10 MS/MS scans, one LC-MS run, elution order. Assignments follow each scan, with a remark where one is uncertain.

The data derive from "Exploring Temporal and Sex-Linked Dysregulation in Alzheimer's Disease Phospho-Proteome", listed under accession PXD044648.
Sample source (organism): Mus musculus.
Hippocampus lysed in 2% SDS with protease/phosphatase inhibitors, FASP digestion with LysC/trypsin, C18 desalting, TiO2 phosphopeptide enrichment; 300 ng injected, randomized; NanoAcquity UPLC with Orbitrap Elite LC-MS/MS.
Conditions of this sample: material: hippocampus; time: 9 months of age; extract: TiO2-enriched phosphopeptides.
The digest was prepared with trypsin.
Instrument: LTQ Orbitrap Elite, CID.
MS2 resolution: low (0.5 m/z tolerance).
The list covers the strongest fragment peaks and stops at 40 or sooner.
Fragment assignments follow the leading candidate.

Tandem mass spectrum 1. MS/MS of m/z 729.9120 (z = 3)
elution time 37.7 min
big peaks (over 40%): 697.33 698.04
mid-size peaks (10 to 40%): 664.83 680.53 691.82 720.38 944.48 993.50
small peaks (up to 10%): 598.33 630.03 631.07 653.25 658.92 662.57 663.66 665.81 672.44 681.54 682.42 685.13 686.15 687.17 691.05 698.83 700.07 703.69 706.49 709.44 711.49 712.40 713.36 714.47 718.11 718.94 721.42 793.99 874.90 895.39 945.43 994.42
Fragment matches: 993.50 y18²⁺, 706.49 y19³⁺ +M, 944.48 y18-H3PO4²⁺, 697.33 precursor-H3PO4³⁺
Peptide matches:
- AMGDEDS[Phospho]DESGGGS[Phospho]PKPS[Phospho]PK (long shot)
- AMGDEDSDES[Phospho]GGGS[Phospho]PKPS[Phospho]PK (long shot)
- AMGDEDS[Phospho]DES[Phospho]GGGS[Phospho]PKPSPK (long shot)
- AMGDEDS[Phospho]DES[Phospho]GGGSPKPS[Phospho]PK (long shot)
The fragments leave the site open.

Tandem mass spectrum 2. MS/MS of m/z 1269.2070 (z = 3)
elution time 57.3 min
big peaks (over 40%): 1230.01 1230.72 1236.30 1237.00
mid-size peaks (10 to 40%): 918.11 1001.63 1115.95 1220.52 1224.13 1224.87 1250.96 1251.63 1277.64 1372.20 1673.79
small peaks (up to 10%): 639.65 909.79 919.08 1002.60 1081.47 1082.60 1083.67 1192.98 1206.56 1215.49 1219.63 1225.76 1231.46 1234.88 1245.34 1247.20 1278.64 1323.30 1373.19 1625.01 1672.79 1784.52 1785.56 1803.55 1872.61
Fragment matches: 1081.47 y10, 1277.64 y12 +PV, 639.65 y12²⁺, 1372.20 y26²⁺, 1625.01 y30²⁺, 1115.95 y31³⁺ +P, 1323.30 y26-H3PO4²⁺, 1215.49 b23-H3PO4²⁺, 1220.52 b34³⁺ or y34-NH3³⁺, 1236.30 precursor-H3PO4³⁺, 1278.64 y12 13C
Peptide matches:
- ETTQPETC[Carbamidomethyl]DGHGC[Carbamidomethyl]ETVS[Phospho]PSN[Deamidated]SATPVSLGVQSPEHK at M+1 (long shot)
- ETTQPETC[Carbamidomethyl]DGHGC[Carbamidomethyl]ETVS[Phospho]PSNSATPVSLGVQSPEHK at M+2 (long shot)
- ETTQ[Deamidated]PETC[Carbamidomethyl]DGHGC[Carbamidomethyl]ETVS[Phospho]PSNSATPVSLGVQSPEHK at M+1 (long shot)
- ETTQPETC[Carbamidomethyl]DGHGC[Carbamidomethyl]ETVS[Phospho]PSNSATPVSLGVQ[Deamidated]SPEHK at M+1 (long shot)
A deamidated peptide is hard to tell from a heavier isotope of the unmodified one.

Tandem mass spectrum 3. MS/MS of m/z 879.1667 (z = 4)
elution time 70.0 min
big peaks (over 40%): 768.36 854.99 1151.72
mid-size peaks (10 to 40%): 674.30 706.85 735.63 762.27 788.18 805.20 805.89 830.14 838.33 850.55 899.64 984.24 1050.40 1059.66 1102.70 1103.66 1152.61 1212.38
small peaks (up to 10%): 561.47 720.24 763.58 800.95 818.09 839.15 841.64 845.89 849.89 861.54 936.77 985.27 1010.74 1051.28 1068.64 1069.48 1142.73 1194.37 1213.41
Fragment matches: none made
Peptide matches: no reliable match

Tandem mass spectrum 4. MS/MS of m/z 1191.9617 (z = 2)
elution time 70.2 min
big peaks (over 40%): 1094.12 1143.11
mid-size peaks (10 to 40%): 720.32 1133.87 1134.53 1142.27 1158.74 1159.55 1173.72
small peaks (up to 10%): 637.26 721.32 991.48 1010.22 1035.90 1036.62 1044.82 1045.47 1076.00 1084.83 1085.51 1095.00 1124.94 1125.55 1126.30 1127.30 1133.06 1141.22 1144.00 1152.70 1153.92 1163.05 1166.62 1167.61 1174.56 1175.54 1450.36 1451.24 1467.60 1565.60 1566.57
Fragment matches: 1565.60 y13, 637.26 b6, 1467.60 y13-H3PO4, 720.32 b7-H3PO4, 1127.30 b10-H2O, 1134.53 b11-H3PO4, 1143.11 precursor-H3PO4²⁺, 721.32 b7-H3PO4 13C, 1566.57 y13 13C
Peptide matches:
- HEGLAET[Phospho]PETSPES[Phospho]LSFS[Phospho]PK (long shot)
- HEGLAET[Phospho]PETSPESLS[Phospho]FS[Phospho]PK (long shot)
- HEGLAET[Phospho]PET[Phospho]S[Phospho]PESLSFSPK (long shot)
- HEGLAET[Phospho]PETS[Phospho]PESLSFS[Phospho]PK (long shot)
The fragments leave the site open.

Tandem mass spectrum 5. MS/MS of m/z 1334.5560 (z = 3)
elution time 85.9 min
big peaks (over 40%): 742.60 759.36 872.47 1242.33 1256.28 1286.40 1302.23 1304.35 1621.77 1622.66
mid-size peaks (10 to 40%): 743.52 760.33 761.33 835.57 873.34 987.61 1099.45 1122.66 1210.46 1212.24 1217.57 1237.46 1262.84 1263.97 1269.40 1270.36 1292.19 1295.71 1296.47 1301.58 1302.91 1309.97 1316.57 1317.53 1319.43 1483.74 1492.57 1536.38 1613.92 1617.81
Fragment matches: 759.36 y7, 872.47 y8 +L, 1099.45 y10 +LN, 1483.74 y14, 742.60 y14²⁺, 835.57 y16²⁺ +GE, 1122.66 y21²⁺, 1316.57 y24²⁺ +EEE, 1492.57 y27²⁺ +GS[Phospho]E, 1536.38 y28²⁺ +S, 1617.81 y29²⁺ +Y, 1621.77 b28²⁺, 1210.46 b21-H3PO4²⁺, 1302.91 b23-H3PO4²⁺, 1301.58 precursor-H3PO4³⁺, 760.33 y7 13C, 873.34 y8 13C
Peptide matches:
- DETEYEYSGS[Phospho]EEEEEENDSGEPSSILNLPGESTLR at M+1 (toss-up)
- DETEYEYS[Phospho]GSEEEEEENDSGEPSSILNLPGESTLR at M+1 (long shot)
- DET[Phospho]EYEYSGSEEEEEENDSGEPSSILNLPGESTLR at M+1 (long shot)
The fragments leave the site open.

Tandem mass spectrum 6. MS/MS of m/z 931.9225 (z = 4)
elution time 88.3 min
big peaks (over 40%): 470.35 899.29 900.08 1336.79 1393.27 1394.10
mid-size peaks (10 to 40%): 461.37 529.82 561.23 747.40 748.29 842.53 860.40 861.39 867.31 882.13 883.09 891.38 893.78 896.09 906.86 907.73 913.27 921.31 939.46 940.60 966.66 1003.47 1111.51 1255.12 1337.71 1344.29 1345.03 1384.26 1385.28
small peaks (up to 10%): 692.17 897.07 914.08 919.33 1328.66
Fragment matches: 842.53 y8, 470.35 y9²⁺ +P, 1111.51 b21²⁺, 1255.12 b24²⁺ +GDD, 1336.79 b25²⁺ +Y, 1393.27 b26²⁺ +L, 860.40 b9-H3PO4, 1344.29 b26-H3PO4²⁺, 939.46 y9 or y17²⁺
Peptide matches:
- GHDLS[Phospho]PLASDILTNTSGSMDEGDDYLPPTTPAVEK at M+1 (long shot)
- GHDLSPLASDILTNTS[Phospho]GSMDEGDDYLPPTTPAVEK at M+1 (long shot)
- GHDLSPLAS[Phospho]DILTNTSGSMDEGDDYLPPTTPAVEK at M+1 (long shot)
- GHDLSPLASDILTNTSGS[Phospho]MDEGDDYLPPTTPAVEK at M+1 (long shot)
The fragments leave the site open.

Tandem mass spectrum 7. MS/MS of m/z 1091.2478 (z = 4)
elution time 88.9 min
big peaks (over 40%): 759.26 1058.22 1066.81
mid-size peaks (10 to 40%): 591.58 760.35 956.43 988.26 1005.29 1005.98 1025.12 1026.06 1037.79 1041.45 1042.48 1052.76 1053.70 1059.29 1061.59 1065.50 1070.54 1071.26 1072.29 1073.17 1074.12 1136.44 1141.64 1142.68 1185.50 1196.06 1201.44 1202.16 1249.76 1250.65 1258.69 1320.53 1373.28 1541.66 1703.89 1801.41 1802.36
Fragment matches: 759.26 y6, 591.58 y10²⁺, 988.26 y26³⁺, 1026.06 y27³⁺ +L, 1141.64 b21²⁺, 1185.50 b22²⁺ +S, 1258.69 b23²⁺ +F, 1249.76 b23-H2O²⁺, 1541.66 b29-H3PO4²⁺, 760.35 y6 13C
Peptide matches:
- DEPSEEAPMELGLKDPEEATLSFPAQSLS[Phospho]PEPVPQEEEK at M+2 (long shot)
- DEPS[Phospho]EEAPMELGLKDPEEATLSFPAQSLSPEPVPQEEEK at M+2 (long shot)
- DEPSEEAPMELGLKDPEEATLS[Phospho]FPAQSLSPEPVPQEEEK at M+2 (long shot)
- DEPSEEAPMELGLKDPEEATLSFPAQSLS[Phospho]PEPVPQ[Deamidated]EEEK at M+1 (long shot)

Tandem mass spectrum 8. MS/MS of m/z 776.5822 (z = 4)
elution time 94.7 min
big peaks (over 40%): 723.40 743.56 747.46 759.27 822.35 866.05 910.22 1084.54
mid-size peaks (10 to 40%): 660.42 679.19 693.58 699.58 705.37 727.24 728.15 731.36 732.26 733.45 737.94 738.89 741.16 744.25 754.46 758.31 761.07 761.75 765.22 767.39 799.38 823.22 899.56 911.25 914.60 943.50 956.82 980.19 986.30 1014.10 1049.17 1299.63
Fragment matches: 822.35 y7, 899.56 b16²⁺, 956.82 b17²⁺ +D, 1084.54 b20²⁺ +LAA, 723.40 b20³⁺, 866.05 b24³⁺, 943.50 b26³⁺ +MT, 679.19 b6-NH3 or b12²⁺, 986.30 b27³⁺ or y27-H2O³⁺, 1049.17 b19²⁺ or y20-H3PO4²⁺, 823.22 y7 13C
Peptide matches:
- KSEPSS[Phospho]PDHGSS[Phospho]AIEQDLAALDAEMTQK at M+1 (long shot)
- KS[Phospho]EPSS[Phospho]PDHGSSAIEQDLAALDAEMTQK at M+1 (long shot)
- KSEPSS[Phospho]PDHGS[Phospho]SAIEQDLAALDAEMTQK at M+1 (long shot)
- KSEPS[Phospho]S[Phospho]PDHGSSAIEQDLAALDAEMTQK at M+1 (long shot)
The fragments leave the site open.

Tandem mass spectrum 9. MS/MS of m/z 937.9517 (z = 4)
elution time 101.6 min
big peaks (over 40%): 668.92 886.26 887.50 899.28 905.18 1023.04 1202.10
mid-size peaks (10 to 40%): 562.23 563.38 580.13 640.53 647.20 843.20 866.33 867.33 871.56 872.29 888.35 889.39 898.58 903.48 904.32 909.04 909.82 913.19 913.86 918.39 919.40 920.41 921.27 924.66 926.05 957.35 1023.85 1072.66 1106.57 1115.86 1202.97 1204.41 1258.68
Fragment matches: 647.20 y6, 886.26 y9 +PAA, 640.53 y14²⁺, 668.92 y15²⁺ +G, 909.04 y19²⁺, 1023.04 y21²⁺ +LD, 1072.66 y22²⁺ +V, 1115.86 y23²⁺ +S, 1202.10 y25²⁺ +N[Deamidated]G, 1258.68 y26²⁺ +L, 580.13 b5, 562.23 b5-H2O, 913.19 precursor-H3PO4⁴⁺
Peptide matches:
- FFVSVPGNVLATLN[Deamidated]GSVLDS[Phospho]PSEGPGPAAPAADAEGQK at M+1 (likely)
- FFVSVPGN[Deamidated]VLATLNGSVLDS[Phospho]PSEGPGPAAPAADAEGQK at M+1 (long shot)
- FFVSVPGNVLATLNGSVLDS[Phospho]PSEGPGPAAPAADAEGQK at M+2 (long shot)
A deamidated peptide is hard to tell from a heavier isotope of the unmodified one.

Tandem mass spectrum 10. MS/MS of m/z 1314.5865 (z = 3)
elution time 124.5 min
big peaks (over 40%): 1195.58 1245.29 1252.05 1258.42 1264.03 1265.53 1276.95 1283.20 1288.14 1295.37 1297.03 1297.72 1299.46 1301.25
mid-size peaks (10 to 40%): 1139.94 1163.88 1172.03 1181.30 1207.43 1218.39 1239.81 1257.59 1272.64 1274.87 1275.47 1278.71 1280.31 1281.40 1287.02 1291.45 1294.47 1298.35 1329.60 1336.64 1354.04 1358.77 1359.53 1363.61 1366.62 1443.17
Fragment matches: 1336.64 y23²⁺
Peptide matches:
- VQGEAVSNIQENTQT[Phospho]PTVQEESEEEEVDETGVEVK at M+1 (long shot)
- VQGEAVS[Phospho]NIQENTQTPTVQEESEEEEVDETGVEVK at M+1 (long shot)
The fragments leave the site open.